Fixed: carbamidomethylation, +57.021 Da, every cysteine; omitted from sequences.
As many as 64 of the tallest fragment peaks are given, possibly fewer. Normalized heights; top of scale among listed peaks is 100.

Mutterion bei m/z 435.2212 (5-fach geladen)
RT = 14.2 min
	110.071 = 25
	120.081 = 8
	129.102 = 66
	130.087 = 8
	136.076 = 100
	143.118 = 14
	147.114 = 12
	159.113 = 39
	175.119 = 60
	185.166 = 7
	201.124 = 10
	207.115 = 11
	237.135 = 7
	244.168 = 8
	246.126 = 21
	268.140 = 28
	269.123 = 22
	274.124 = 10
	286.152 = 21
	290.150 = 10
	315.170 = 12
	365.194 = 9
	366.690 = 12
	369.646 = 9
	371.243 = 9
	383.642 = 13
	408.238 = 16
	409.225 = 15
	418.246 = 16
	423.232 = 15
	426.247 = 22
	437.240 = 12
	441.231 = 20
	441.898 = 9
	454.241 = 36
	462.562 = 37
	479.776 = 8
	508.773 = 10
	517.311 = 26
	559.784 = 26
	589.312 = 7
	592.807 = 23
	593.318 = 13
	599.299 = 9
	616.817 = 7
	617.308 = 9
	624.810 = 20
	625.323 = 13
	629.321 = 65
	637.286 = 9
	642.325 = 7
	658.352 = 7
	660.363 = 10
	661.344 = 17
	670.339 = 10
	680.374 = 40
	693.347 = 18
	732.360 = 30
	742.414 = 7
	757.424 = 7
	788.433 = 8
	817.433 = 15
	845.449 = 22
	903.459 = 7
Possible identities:
1. ERPAYAVHGNM[Oxidation]LHYVKDR - near certain
PTMs: oxidation on M11
Share of listed intensity explained: 48%
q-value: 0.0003
From protein: Coatomer subunit alpha (COPA, P53621)
Precursor neutral mass: 2171.070 Da
Order not shown by the fragments: E1-R2, P3-A4, A6-V7, G9-L12
Identified fragments: immonium H 110.071, immonium Y 136.076, y1 175.119, internal VH 237.135, b2-H2O 268.140, b2-NH3 269.123, b2 286.152, y2 290.150, b3-H2O 365.194, y6 2+ 409.225, y3 418.246, a4 426.247, b4 454.241, y11 3+ 462.562, y4 517.311, a5 589.312, b5-H2O 599.299, b5 617.308, y10 2+ 624.810, y11-CH4SO 2+ 661.344, b6-H2O 670.339, y5 680.374, y11 2+ 693.347, y6 817.433

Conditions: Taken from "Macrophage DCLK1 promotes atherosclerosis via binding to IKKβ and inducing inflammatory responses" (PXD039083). Source species: Homo sapiens. The sample: strain: HEK293T; material: cell lysate immunoprecipitate; genotype: Flag-DCLK1 overexpression; extract: co-immunoprecipitation. The proteins underwent trypsin digestion. The fragmentation method was HCD, and the measurements were made on Q Exactive Plus.